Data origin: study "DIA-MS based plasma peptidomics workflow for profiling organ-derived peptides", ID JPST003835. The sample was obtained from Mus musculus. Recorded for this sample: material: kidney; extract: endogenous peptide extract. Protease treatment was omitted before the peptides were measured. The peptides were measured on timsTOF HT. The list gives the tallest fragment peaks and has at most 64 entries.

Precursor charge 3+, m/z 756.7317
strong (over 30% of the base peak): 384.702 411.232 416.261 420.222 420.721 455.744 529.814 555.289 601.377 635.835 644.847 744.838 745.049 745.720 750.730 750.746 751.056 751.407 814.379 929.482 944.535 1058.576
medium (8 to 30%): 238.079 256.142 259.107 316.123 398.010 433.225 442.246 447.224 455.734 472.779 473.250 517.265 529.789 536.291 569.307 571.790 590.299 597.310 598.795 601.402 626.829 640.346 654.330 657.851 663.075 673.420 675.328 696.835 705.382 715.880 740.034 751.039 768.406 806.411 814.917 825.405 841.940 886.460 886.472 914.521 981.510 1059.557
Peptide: GPGAKSAAQAAAQTNSNAAGKQLR (99%)
Monoisotopic mass: 2267.1731 Da | Intensity explained: 52% | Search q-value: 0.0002 | Protein match: SERPINE1 mRNA-binding protein 1 (Serbp1, Q9CY58) | Taxon: Mus musculus | Precursor neutral mass: 2267.173 Da | Order not shown by the fragments: G1-K5, S6-A7, S16-A19, G20-K21, Q22-R24
Ions assigned: 416.26 (y3) | 601.38 (y5) | 944.54 (y9) | 1058.58 (y10) | 529.79 (y10 2+) | 814.92 (y16 2+) | 929.48 (y19 2+) | 411.23 (b5) | 569.31 (b7) | 640.35 (b8) | 768.41 (b9) | 384.70 (b9 2+) | 420.22 (b10 2+) | 455.74 (b11 2+) | 981.51 (b12) | 555.29 (b13 2+) | 571.79 (y11-NH3 2+) | 635.84 (y12-NH3 2+) | 806.41 (y16-NH3 2+) | 841.94 (y17-NH3 2+) | 447.22 (b11-NH3 2+) | 597.31 (b14-NH3 2+) | 654.33 (b15-NH3 2+) | 825.41 (b19-H2O 2+) | 750.73 (p-H2O 3+) | 751.06 (p-NH3 3+) | 316.12 (int(NSN)) | 420.72 (b10 2+ isotope)